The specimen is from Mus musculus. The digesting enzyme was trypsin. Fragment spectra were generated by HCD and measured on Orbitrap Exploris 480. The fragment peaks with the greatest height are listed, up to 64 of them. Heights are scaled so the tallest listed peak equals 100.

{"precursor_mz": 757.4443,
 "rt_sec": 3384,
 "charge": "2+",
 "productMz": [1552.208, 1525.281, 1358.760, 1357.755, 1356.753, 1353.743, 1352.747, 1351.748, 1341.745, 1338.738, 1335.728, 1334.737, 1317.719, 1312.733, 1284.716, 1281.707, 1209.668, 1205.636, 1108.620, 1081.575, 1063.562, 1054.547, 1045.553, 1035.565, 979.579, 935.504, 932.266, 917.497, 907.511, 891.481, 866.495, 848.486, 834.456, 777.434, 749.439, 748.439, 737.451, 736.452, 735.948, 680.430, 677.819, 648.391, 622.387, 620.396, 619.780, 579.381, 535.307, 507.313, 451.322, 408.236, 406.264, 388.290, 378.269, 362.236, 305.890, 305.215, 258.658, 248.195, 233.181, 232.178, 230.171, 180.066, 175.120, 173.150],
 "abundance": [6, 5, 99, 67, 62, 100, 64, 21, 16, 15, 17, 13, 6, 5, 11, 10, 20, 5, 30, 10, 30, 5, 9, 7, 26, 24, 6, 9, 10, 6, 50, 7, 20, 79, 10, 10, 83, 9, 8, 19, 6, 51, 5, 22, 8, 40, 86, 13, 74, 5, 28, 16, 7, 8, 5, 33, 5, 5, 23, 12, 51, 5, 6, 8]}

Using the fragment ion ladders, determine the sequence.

Neutral mass 1512.874 Da (precursor m/z 757.4443, 2+).

In the y series, reading runs from the C-terminus and begins at water plus a proton (19.018):
y1 451.322: +432.304 = K(+304.21)
y2 579.381: +128.059 = Q
y3 680.430: +101.049 = T
y4 737.451: +57.021 = G
y5 866.495: +129.044 = E
y6 979.579: +113.084 = L/I
y7 1108.620: +129.041 = E
Spacing between the final y ion and MH+: 405.26 = T with the terminal +304.21

b series, N-terminal end first, starting from the mass of a proton (1.007):
b1 406.264: +405.257 = T with the terminal +304.21
b2 535.307: +129.043 = E
b3 648.391: +113.084 = L/I
b4 777.434: +129.043 = E
b5 834.456: +57.022 = G
b6 935.504: +101.048 = T
b7 1063.562: +128.058 = Q
Last b ion to MH+ minus water: 432.31 = K(+304.21)

[TMTpro]-TEIEGTQK[TMTpro] matches; calculated mass 1512.864 Da. Note that the steps do not separate L from I.

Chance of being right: 99%
Interpreted peaks: b2 = 535.307, y4 = 737.451, b4 = 777.434, y1 = 451.322, b3 = 648.391, y5 = 866.495, y2 = 579.381, tag ion = 305.215, b7 = 1063.562, y7 = 1108.620, b1 = 406.264, y6 = 979.579, b6 = 935.504, a3 = 620.396, b5 = 834.456, y3 = 680.430, a2 = 507.313, a4 = 749.439, precursor-H2O^2 = 748.439, a6 = 907.511, b7-H2O = 1045.553, b6-H2O = 917.497, y5-H2O = 848.486, a1 = 378.269, a7 = 1035.565